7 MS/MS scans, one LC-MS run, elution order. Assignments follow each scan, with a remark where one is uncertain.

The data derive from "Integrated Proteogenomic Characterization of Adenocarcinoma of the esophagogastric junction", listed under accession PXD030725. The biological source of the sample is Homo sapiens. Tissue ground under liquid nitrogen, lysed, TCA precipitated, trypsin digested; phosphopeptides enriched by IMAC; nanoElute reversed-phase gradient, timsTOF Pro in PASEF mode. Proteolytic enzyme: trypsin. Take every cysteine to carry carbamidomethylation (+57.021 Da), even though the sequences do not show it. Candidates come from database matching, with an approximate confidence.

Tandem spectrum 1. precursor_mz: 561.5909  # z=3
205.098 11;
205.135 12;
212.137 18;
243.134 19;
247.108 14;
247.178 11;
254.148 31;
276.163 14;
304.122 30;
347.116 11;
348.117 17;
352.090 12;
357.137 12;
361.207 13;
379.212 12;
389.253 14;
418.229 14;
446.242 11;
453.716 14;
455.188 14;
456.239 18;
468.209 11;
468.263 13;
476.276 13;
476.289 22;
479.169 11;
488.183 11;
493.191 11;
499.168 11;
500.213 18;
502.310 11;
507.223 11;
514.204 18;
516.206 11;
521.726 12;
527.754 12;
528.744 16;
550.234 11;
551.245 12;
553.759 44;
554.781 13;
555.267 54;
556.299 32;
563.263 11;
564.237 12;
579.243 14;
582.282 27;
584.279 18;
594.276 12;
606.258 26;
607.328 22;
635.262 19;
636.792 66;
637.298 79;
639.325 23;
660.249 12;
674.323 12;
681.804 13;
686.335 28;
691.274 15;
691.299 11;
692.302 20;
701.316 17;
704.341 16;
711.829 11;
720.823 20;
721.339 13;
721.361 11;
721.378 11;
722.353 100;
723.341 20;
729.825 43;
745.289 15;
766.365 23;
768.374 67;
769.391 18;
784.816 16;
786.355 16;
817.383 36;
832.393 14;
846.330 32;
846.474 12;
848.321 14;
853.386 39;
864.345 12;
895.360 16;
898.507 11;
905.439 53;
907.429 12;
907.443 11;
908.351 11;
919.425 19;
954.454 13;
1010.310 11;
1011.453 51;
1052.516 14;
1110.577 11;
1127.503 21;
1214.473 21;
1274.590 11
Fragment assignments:
476.276  y4
639.325  y5
768.374  y6
905.439  y7
1052.516  y8
555.267  y9²⁺
636.792  y10²⁺
692.302  y11²⁺
720.823  y12²⁺
243.134  b2
711.829  y12-H2O²⁺
637.298  y10²⁺ isotope
Candidate: ELGE[-18.0106]YGFHEYTEVK (confidence 45%) or E[-18.0106]LGEYGFHEYTEVK (confidence 40%) or anything else (confidence 15%)
The peaks do not settle the modification site.

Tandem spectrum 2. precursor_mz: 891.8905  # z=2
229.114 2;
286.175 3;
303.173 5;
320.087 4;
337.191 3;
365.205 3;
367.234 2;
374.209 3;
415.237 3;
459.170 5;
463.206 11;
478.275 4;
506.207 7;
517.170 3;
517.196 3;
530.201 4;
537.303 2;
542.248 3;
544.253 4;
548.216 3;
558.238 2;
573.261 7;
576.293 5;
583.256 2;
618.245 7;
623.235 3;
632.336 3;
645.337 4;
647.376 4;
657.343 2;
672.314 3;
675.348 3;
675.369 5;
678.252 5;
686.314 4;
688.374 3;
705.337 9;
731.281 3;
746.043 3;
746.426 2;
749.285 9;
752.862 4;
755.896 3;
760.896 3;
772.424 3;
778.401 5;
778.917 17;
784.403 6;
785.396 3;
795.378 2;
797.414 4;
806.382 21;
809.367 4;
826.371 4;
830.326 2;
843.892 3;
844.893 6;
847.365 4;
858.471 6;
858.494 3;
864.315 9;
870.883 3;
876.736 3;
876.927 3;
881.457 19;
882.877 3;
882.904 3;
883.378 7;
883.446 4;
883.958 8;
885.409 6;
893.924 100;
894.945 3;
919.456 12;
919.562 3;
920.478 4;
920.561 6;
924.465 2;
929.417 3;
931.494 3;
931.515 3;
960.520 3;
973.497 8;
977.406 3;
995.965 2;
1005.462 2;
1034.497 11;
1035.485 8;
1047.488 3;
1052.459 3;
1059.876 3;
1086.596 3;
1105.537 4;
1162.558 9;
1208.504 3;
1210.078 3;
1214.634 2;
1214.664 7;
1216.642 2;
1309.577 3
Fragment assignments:
303.173  y2
463.206  y3
576.293  y4
705.337  y5
806.382  y6
919.456  y7
1034.497  y8
1105.537  y9
1162.558  y10
826.371  y15²⁺
678.252  b7
749.285  b8
864.315  b9
977.406  b10
544.253  y9-H2O²⁺
573.261  y10-NH3²⁺
517.170  b5-NH3
731.281  b8-H2O
882.877  p-H2O²⁺
883.378  p-NH3²⁺
Candidate: MTN[-17.0265]GFSGADLTEICQR (confidence 70%) or anything else (confidence 30%)

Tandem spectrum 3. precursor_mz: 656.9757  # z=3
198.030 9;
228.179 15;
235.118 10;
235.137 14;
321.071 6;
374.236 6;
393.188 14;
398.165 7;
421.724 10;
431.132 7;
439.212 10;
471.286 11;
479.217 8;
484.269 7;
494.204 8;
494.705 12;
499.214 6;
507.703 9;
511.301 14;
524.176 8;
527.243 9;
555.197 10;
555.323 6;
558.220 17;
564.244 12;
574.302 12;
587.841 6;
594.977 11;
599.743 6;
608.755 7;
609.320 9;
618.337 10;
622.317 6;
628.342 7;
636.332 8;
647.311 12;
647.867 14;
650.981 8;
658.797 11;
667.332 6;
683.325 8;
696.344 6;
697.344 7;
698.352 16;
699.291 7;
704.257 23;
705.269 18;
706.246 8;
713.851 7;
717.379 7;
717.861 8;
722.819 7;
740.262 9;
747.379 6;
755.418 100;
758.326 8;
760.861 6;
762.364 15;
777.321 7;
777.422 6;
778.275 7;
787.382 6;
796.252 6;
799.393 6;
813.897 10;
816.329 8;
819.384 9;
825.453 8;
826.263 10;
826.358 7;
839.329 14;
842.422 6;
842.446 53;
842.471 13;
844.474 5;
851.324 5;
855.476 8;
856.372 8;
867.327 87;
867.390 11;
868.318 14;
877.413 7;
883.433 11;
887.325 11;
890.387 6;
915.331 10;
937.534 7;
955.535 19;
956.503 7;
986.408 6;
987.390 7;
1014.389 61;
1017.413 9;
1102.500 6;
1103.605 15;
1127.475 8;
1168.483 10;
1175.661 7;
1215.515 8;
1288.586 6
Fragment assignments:
511.301  y5
755.418  y7
842.446  y8
421.724  y8²⁺
955.535  y9
704.257  b5
867.327  b6
1014.389  b7
507.703  b7²⁺
1127.475  b8
564.244  b8²⁺
758.326  b12²⁺
937.534  y9-H2O
698.352  y12-NH3²⁺
839.329  a6
650.981  p-H2O³⁺
Candidate: VHCCFYFISPFGHGLK (confidence 90%)

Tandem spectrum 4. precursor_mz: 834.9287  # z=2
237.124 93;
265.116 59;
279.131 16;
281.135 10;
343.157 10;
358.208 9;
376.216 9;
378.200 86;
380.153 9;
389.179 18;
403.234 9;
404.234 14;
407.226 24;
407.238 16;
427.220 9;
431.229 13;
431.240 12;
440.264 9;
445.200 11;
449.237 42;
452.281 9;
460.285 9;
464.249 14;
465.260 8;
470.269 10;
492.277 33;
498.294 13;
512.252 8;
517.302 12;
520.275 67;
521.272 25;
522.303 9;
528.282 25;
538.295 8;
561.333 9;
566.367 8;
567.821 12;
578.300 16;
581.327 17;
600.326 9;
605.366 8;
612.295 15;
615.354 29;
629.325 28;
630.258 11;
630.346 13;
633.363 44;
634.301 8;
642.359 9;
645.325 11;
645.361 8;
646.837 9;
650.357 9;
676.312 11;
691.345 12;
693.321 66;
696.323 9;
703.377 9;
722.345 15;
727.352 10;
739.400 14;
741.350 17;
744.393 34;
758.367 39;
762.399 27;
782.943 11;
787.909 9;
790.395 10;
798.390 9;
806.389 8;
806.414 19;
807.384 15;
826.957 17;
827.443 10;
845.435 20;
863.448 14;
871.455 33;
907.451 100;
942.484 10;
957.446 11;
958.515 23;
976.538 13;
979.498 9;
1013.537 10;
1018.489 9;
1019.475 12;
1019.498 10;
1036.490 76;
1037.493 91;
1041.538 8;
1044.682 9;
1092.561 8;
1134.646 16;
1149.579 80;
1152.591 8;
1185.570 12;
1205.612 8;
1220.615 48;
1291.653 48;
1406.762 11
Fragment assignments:
279.131  y2
407.226  y3
464.249  y4
578.300  y5
693.321  y6
806.414  y7
907.451  y8
1036.490  y9
1149.579  y10
1220.615  y11
1291.653  y12
265.116  b2
378.200  b3
449.237  b4
520.275  b5
633.363  b6
762.399  b7
863.448  b8
976.538  b9
1205.612  b11
744.393  b14²⁺
1018.489  y9-H2O
1019.475  y9-NH3
431.229  b4-H2O
615.354  b6-H2O
845.435  b8-H2O
958.515  b9-H2O
237.124  a2
605.366  a6
1019.498  y9-H2O isotope
1037.493  y9 isotope
Candidate: TYLAALETLDNGKPY (confidence 99%)

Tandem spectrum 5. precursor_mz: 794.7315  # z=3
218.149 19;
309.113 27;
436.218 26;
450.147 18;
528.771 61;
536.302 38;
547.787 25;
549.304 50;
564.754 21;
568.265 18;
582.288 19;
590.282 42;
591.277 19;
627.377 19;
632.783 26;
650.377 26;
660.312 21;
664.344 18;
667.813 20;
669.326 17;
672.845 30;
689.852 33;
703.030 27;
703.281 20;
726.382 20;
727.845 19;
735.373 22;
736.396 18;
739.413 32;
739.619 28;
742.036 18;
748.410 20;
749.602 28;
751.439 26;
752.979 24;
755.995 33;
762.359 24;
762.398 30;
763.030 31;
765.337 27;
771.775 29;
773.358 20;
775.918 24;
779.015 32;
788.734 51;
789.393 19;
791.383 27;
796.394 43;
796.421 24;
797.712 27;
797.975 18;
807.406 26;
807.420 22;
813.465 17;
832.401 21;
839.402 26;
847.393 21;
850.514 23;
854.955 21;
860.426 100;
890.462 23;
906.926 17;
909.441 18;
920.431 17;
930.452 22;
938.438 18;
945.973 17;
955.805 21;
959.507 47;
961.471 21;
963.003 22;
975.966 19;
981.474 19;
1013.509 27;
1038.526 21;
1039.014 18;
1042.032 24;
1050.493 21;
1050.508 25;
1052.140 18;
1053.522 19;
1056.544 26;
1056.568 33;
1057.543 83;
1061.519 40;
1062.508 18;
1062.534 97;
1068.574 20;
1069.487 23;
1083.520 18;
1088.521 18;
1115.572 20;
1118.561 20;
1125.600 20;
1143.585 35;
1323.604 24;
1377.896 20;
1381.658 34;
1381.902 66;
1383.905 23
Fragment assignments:
218.149  y2
590.282  y5
789.393  y7
860.426  y8
959.507  y9
1056.544  y10
528.771  y10²⁺
1143.585  y11
1061.519  y19²⁺
1125.600  b9
1118.561  b20²⁺
1038.526  y10-H2O
945.973  b17-NH3²⁺
1039.014  b18-NH3²⁺
788.734  p-H2O³⁺
Candidate: FLFVDKN[+0.9840]FINSPVAQADWAAK (confidence 60%) or FLFVDKNFIN[+0.9840]SPVAQADWAAK (confidence 20%) or anything else (confidence 20%)
The peaks do not settle the modification site.

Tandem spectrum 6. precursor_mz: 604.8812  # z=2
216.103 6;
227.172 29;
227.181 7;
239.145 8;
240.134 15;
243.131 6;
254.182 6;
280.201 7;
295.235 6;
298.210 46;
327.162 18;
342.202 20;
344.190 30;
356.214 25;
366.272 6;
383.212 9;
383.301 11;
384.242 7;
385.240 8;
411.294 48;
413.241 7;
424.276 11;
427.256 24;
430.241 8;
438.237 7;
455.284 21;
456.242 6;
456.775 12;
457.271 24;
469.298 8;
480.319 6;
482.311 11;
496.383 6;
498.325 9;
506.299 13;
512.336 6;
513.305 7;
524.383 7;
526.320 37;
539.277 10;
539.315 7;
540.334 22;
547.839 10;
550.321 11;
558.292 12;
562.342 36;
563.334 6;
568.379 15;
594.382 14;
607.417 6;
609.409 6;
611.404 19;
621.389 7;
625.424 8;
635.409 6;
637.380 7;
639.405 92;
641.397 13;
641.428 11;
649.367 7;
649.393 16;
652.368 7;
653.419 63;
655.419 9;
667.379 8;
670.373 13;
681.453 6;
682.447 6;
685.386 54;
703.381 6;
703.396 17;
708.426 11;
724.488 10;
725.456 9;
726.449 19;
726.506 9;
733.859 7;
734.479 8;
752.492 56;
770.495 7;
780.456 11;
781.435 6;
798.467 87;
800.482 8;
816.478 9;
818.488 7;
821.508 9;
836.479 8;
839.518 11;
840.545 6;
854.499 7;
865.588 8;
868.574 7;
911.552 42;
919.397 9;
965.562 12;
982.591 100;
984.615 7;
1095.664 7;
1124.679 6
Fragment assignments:
344.190  y3
457.271  y4
685.386  y6
798.467  y7
911.552  y8
982.591  y9
1095.664  y10
227.172  b2
298.210  b3
411.294  b4
524.383  b5
653.419  b6
752.492  b7
865.588  b8
327.162  y3-NH3
539.315  y5-NH3
667.379  y6-H2O
780.456  y7-H2O
781.435  y7-NH3
965.562  y9-NH3
280.201  b3-H2O
635.409  b6-H2O
734.479  b7-H2O
383.301  a4
496.383  a5
625.424  a6
724.488  a7
243.131  int LE
342.202  int LEV
356.214  int LLE
455.284  int LLEV
Candidate: LIALLEVLS[-18.0106]QK (confidence 60%) or anything else (confidence 40%)

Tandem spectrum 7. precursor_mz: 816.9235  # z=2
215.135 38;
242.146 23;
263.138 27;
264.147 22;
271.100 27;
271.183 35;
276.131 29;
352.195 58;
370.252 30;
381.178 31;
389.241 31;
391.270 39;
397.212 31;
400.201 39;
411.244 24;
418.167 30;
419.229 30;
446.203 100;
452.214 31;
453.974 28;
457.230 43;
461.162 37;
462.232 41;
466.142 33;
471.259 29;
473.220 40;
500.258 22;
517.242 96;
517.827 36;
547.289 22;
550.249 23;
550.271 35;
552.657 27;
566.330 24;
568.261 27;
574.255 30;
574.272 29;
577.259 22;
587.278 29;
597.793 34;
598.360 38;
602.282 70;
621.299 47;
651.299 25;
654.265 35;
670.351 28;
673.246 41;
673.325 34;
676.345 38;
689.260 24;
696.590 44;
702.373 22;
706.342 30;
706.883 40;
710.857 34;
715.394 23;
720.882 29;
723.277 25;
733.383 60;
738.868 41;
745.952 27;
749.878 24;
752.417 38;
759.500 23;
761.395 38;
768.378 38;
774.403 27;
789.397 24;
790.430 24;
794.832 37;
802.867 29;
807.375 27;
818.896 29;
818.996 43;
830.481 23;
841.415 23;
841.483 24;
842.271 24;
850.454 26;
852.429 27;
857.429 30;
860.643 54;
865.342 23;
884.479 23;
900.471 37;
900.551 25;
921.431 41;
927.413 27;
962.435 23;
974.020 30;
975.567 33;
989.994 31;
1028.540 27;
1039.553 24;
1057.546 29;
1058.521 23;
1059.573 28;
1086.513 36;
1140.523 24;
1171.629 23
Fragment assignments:
446.203  y5
517.242  y6
574.272  y7
673.325  y8
900.471  y10
733.383  b7
1059.573  b10
418.167  b4-H2O
602.282  b6-H2O
Candidate: SNFSLAILNVGAPAAGM (confidence 35%) or anything else (confidence 65%)